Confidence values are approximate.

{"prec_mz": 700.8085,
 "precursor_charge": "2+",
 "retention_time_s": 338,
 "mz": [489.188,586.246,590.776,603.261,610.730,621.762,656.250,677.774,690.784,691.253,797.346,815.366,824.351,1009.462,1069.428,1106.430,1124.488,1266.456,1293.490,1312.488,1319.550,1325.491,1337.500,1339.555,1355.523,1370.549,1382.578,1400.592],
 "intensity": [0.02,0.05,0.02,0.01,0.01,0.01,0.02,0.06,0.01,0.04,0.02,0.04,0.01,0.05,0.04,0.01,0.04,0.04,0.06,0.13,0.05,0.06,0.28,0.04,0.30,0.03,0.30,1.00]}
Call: EFDGKTHPGGPGSD
Match confidence: probable
Other candidates: none
Mods: none; Formula: C59H85N17O23; Theoretical neutral mass: 1399.6004 Da; Share of listed intensity explained: 9%; Backbone bonds with an ion: 6 of 13; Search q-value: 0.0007; Cleavage: one end was not made by the enzyme
Matched peaks: 489.188 -> y(6) | 586.246 -> y(7) | 590.776 -> b(12)²⁺ | 797.346 -> b(7)-H2O | 815.366 -> b(7) | 824.351 -> y(9) | 1009.462 -> y(11) | 1124.488 -> y(12)

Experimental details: The sample derives from Sus scrofa domesticus. Conditions of this sample: material: wound fluid from dressing; time: 24 hours post infection (day 1); extract: endogenous peptides (30 kDa filtrate). Cleaved with trypsin. What were the spectra measured on? timsTOF HT.